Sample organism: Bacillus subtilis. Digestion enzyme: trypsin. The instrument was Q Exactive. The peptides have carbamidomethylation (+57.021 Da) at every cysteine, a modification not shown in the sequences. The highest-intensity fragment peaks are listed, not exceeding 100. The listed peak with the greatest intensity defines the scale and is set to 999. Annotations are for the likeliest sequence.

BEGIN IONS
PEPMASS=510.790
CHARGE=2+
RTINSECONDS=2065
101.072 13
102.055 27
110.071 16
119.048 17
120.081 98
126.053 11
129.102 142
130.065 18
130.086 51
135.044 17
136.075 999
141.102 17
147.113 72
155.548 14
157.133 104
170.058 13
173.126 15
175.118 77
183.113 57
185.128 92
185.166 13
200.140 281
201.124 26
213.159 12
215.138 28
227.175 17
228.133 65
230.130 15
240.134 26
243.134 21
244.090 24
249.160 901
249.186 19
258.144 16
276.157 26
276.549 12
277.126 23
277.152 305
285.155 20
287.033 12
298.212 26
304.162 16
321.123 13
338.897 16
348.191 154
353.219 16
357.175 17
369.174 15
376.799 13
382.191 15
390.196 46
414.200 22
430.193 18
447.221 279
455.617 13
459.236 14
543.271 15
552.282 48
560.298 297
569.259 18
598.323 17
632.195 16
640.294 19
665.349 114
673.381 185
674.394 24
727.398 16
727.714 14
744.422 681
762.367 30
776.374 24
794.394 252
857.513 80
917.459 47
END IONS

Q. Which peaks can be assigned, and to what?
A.
ion	m/z
y1 +K	147.113
y2 +E	276.157
y3 +N	390.196
y4 +G	447.221
y5 +L	560.298
y6 +L	673.381
y7 +A	744.422
y8 +L	857.513
b2 +YL	277.152
b3 +A	348.191
y1-18	129.102
y1-17	130.086
y2-18	258.144
y4-17	430.193
y5-17	543.271
y7-17	727.398
a2	249.160
internal LA-28	157.133
internal LA	185.128
internal LL	227.175
internal NE	244.090
internal LGN	285.155
internal LAL	298.212
internal LGNE	414.200
immonium E	102.055
immonium Y	136.075

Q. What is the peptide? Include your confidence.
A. YLALLGNEK
ID confidence: almost certain, 99%

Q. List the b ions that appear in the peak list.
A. b2 and b3.

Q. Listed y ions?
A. y1, y2, y3, y4, y5, y6, y7 and y8.

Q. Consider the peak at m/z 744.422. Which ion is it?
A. The peak at m/z 744.422 is assigned to y7, which represents the last 7 residues (ALLGNEK), charge 1+.

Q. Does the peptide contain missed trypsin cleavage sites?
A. No missed sites.